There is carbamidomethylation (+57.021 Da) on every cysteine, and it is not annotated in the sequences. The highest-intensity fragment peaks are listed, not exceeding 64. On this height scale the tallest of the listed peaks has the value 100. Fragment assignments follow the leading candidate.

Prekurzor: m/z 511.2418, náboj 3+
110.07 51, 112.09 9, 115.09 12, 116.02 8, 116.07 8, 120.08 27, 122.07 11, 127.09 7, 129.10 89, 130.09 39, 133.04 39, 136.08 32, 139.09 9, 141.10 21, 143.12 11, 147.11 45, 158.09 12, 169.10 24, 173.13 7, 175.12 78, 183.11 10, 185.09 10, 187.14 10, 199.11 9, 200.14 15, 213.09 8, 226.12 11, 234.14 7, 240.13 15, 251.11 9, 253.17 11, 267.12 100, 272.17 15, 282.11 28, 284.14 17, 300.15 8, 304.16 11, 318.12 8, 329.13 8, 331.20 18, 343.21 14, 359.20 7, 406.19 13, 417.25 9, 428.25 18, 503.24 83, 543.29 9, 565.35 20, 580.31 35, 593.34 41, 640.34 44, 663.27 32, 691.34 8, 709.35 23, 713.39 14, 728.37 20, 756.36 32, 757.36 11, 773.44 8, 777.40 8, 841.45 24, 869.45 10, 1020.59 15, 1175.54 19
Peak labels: 175.12 -> y1, 406.19 -> y3, 503.24 -> y4, 663.27 -> y5, 756.36 -> b7, 869.45 -> b8, 158.09 -> y1-NH3, 318.12 -> y2-NH3, 253.17 -> b2-NH3, 127.09 -> b2-NH3++, 728.37 -> a7, 841.45 -> a8, 329.13 -> int CPA, 112.09 -> imm(R-NH3), 133.04 -> imm(C(cam))
Peptide call: IREGENGLCPACR [fairly high, 90%]
PTMs: only the fixed ones
Chemical formula: C60H102N22O21S2
Calculated mass: 1530.7031 Da
Precursor mass error: +0.3 ppm
Bonds covered: 5 of 12
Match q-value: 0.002
Order taken from the database: I1-G7, A11-C12

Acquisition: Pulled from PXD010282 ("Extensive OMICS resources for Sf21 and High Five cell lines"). Organisms in this study: Spodoptera frugiperda and Trichoplusia ni. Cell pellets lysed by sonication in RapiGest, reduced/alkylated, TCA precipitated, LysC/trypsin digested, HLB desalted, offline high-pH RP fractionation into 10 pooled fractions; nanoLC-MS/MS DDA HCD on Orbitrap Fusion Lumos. Enzyme: trypsin. These are deconvoluted peaks, so an ion of higher charge, the precursor included, can appear at its 1+ m/z.